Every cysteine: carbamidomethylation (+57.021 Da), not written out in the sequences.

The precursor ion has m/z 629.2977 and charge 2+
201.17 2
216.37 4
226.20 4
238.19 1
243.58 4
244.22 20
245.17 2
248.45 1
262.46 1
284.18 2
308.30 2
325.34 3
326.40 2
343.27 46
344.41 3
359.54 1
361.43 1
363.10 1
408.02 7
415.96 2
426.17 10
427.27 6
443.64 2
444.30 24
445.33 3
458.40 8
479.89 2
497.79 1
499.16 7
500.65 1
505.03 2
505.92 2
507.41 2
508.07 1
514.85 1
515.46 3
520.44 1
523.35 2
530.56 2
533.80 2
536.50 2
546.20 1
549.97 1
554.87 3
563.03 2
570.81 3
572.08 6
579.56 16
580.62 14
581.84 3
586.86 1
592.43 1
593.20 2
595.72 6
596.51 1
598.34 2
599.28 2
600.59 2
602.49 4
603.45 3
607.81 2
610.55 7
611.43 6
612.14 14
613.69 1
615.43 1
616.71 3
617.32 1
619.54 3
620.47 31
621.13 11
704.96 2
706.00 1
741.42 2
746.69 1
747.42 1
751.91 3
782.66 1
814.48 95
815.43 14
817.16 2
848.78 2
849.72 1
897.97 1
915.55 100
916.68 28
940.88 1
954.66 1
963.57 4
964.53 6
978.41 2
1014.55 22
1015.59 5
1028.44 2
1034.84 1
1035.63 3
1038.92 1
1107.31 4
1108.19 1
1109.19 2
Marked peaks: y6 (814.48), y7 +T (915.55), y7^2 (458.40), y8 +V (1014.55), b2 +NE (244.22), b3 +V (343.27), b4 +T (444.30), b2-H2O (226.20), b3-H2O (325.34), b4-H2O (426.17), b5-H2O (523.35), parent-H2O^2 (620.47), parent-NH3^2 (621.13), b4+i (445.33), y6+i (815.43), y7+i (916.68), y8+i (1015.59)
Assignment: NEVTPY(ph)LVSR [more likely than not, 75%]; alternatively NEVTPYLVS(ph)R [less likely, 25%]
Localization is not certain.
Measured neutral mass: 1256.581 Da

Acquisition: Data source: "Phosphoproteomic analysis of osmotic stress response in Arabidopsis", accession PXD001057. Sample species: Arabidopsis thaliana. Experimental condition: strain: Columbia-0; genotype: wild type; time: 10 d growth, 5 min treatment; medium: modified Murashige and Skoog liquid medium with 1% sucrose; extract: soluble fraction, phosphopeptides enriched by TiO2; fraction: SCX fraction 5. For these measurements the instrument was LTQ Orbitrap. Fragments were measured at unit resolution, so match them within 0.5 m/z.